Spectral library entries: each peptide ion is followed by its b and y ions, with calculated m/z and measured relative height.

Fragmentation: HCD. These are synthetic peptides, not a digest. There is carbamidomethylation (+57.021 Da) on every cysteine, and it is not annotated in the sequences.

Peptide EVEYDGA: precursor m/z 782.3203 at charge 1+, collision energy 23
262.103	250 "y3"
358.161	589 "b3"
425.167	779 "y4"
521.224	529 "b4"
554.209	619 "y5"
636.251	999 "b5"
693.273	290 "b6"

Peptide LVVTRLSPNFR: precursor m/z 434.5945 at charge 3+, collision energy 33
175.119	40 "y1"
213.160	60 "b2"
445.254	10 "y7²⁺"
495.778	100 "y8²⁺"
533.283	60 "y4"
545.312	999 "y9²⁺"
594.846	350 "y10²⁺"
620.315	40 "y5"
733.399	60 "y6"

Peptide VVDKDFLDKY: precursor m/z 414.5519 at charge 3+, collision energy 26
182.081	120 "y1"
199.144	100 "b2"
269.647	10 "y4²⁺"
310.176	110 "y2"
425.203	140 "y3"
464.742	200 "y7²⁺"
522.256	889 "y8²⁺"
538.287	90 "y4"
557.293	20 "b5"
571.790	999 "y9²⁺"
685.356	90 "y5"
704.361	40 "b6"
800.383	160 "y6"
928.477	40 "y7"
1043.504	40 "y8"

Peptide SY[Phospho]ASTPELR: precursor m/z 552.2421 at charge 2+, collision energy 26
175.119	80 "y1"
288.203	190 "y2"
331.069	999 "b2"
402.106	569 "b3"
417.246	30 "y3"
489.138	120 "b4"
514.298	959 "y4"
590.186	50 "b5"
615.346	290 "y5"
702.378	529 "y6"
773.415	949 "y7"
816.281	10 "b7"
1016.445	40 "y8"

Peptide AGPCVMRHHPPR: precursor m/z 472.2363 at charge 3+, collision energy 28
129.066	161 "b2"
175.119	161 "y1"
226.119	32 "b3"
253.645	322 "y4²⁺"
369.224	773 "y3"
400.225	548 "y6²⁺"
465.746	290 "y7²⁺"
506.283	64 "y4"
515.280	451 "y8²⁺"
523.742	226 "b9²⁺"
595.295	741 "y9²⁺"
643.821	999 "y10²⁺"
672.332	387 "y11²⁺"
909.418	258 "b8"

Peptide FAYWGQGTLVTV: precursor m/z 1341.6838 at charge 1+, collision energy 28
382.176	541 "b3"
568.255	479 "b4"
753.336	853 "b6"
774.436	291 "y8"
810.357	270 "b7"
911.405	770 "b8"
960.515	541 "y9"
1024.489	999 "b9"
1123.578	999 "y10"

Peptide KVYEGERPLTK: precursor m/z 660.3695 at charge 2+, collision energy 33
147.113	40 "y1"
228.171	80 "b2"
248.160	50 "y2"
391.234	20 "b3"
458.297	50 "y4"
520.277	10 "b4"
536.793	10 "b9²⁺"
546.788	120 "y9²⁺"
587.317	30 "b10²⁺"
596.322	100 "y10²⁺"
614.398	50 "y5"
743.441	20 "y6"
800.462	290 "y7"
862.442	30 "b7"
929.505	240 "y8"
1072.579	20 "b9"
1092.568	999 "y9"
1173.626	30 "b10"
1191.637	340 "y10"

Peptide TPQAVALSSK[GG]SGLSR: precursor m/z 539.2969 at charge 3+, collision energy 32
175.119	70 "y1"
199.108	80 "b2"
262.151	80 "y2"
327.166	40 "b3"
375.235	60 "y3"
381.217	110 "y6²⁺"
398.203	130 "b4"
424.733	130 "y7²⁺"
432.257	340 "y4"
468.249	90 "y8²⁺"
497.272	140 "b5"
519.289	999 "y5"
524.791	40 "y9²⁺"
560.309	50 "y10²⁺"
568.309	220 "b6"
609.844	20 "y11²⁺"
645.362	30 "y12²⁺"
681.393	90 "b7"
709.392	20 "y13²⁺"
757.918	20 "y14²⁺"
761.426	150 "y6"
768.425	30 "b8"
848.458	170 "y7"
935.490	230 "y8"
1048.575	60 "y9"
1119.612	80 "y10"

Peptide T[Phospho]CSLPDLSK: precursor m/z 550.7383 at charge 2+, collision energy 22
147.113	70 "y1"
234.145	130 "y2"
342.052	250 "b2"
347.229	260 "y3"
429.084	90 "b3"
460.231	270 "y8²⁺"
462.256	20 "y4"
559.309	999 "y5"
672.393	400 "y6"
759.425	869 "y7"
919.455	130 "y8"

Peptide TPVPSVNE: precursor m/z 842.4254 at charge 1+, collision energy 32
199.108	110 "b2"
262.103	130 "y2"
298.176	130 "b3"
361.172	90 "y3"
395.229	40 "b4"
448.204	40 "y4"
482.261	60 "b5"
545.257	999 "y5"
581.329	50 "b6"
644.325	60 "y6"
695.372	20 "b7"
741.378	20 "y7"

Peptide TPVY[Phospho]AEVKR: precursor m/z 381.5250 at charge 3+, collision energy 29
175.119	319 "y1"
199.108	55 "b2"
201.645	333 "y3²⁺"
298.176	14 "b3"
301.685	55 "y5²⁺"
303.214	361 "y2"
402.282	277 "y3"
423.199	610 "y6²⁺"
472.734	999 "y7²⁺"
521.260	666 "y8²⁺"
531.325	208 "y4"
541.206	42 "b4"
602.362	527 "y5"
612.243	55 "b5"
741.286	14 "b6"
845.392	694 "y6"
944.460	222 "y7"

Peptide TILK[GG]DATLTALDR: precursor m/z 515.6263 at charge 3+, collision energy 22
175.119	20 "y1"
215.139	320 "b2"
288.161	100 "y5²⁺"
290.146	30 "y2"
328.223	30 "b3"
344.703	50 "y6²⁺"
395.227	10 "y7²⁺"
403.230	150 "y3"
429.240	30 "b7²⁺"
474.267	220 "y4"
485.782	40 "b8²⁺"
536.306	30 "b9²⁺"
571.824	10 "b10²⁺"
575.315	460 "y5"
609.328	130 "y10²⁺"
665.870	999 "y11²⁺"
685.388	10 "b5"
688.399	110 "y6"
722.412	20 "y12²⁺"
756.425	70 "b6"
789.446	30 "y7"
857.473	120 "b7"
860.484	10 "y8"
970.557	50 "b8"
975.511	50 "y9"

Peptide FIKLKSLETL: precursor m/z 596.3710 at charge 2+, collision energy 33
132.102	350 "y1"
261.160	230 "b2"
362.192	30 "y3"
389.255	80 "b3"
466.295	230 "y8²⁺"
480.300	40 "b8²⁺"
502.339	250 "b4"
522.837	60 "y9²⁺"
530.824	50 "b9²⁺"
690.403	310 "y6"
717.466	70 "b6"
803.487	390 "y7"
830.550	90 "b7"
931.582	999 "y8"
959.592	210 "b8"
1044.666	50 "y9"
1060.640	60 "b9"

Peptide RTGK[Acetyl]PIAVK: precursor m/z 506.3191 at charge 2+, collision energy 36
147.113	539 "y1"
243.145	300 "b4²⁺"
246.181	280 "y2"
291.672	200 "b5²⁺"
315.178	10 "b3"
317.218	140 "y3"
348.214	190 "b6²⁺"
383.732	130 "b7²⁺"
485.283	999 "b4"
527.355	60 "y5"
582.336	30 "b5"
695.420	460 "b6"
766.457	879 "b7"
855.530	20 "y8"
865.525	260 "b8"